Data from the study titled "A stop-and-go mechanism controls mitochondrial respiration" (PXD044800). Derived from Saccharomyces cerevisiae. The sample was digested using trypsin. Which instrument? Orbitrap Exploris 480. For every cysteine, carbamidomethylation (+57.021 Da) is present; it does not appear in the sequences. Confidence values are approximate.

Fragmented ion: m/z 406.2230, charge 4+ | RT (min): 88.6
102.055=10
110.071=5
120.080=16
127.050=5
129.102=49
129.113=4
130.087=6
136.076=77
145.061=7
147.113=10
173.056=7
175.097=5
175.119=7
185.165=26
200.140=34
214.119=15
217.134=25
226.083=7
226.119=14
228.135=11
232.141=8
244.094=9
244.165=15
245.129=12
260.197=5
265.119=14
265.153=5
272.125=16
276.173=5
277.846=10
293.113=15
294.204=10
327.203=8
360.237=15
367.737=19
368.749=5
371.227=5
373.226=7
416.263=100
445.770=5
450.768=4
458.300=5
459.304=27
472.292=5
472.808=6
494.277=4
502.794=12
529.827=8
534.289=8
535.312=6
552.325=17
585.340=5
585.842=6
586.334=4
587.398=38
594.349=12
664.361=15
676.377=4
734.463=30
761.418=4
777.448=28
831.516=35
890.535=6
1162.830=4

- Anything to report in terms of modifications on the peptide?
  No reportable modification.

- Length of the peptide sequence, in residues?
  14 residues in total.

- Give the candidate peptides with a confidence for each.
  1) DGVYENIPFKVKGR (0.99)

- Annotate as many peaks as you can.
  102.055 is imm(E); 120.080 is imm(F); 129.113 is imm(R); 136.076 is imm(Y); 145.061 is a2; 173.056 is b2; 175.119 is y1; 200.140 is internal NI-CO; 217.134 is internal PF-CO; 226.083 is internal EN-H2O; 228.135 is internal NI; 232.141 is y2; 244.094 is internal EN; 245.129 is internal PF; 265.119 is internal YE-CO; 272.125 is b3; 276.173 is internal FK; 277.846 is y7+++; 293.113 is internal YE; 294.204 is y5++; 360.237 is y3; 367.737 is y6++; 373.226 is internal PFK; 416.263 is y7++; 459.304 is y4; 472.292 is internal PFKV; 472.808 is y8++; 529.827 is y9++; 585.340 is y10-H2O++; 585.842 is y10-NH3++; 587.398 is y5; 594.349 is y10++; 734.463 is y6; 831.516 is y7

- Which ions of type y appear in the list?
  y1, y2, y3, y4, y5, y6, y7, y8, y9 and y10.

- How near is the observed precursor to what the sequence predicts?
  Calc. m/z 406.2229, error +0.3 ppm.

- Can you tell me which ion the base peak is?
  The ion y7++ accounts for m/z 416.263: the last 7 residues (PFKVKGR), charge 2+.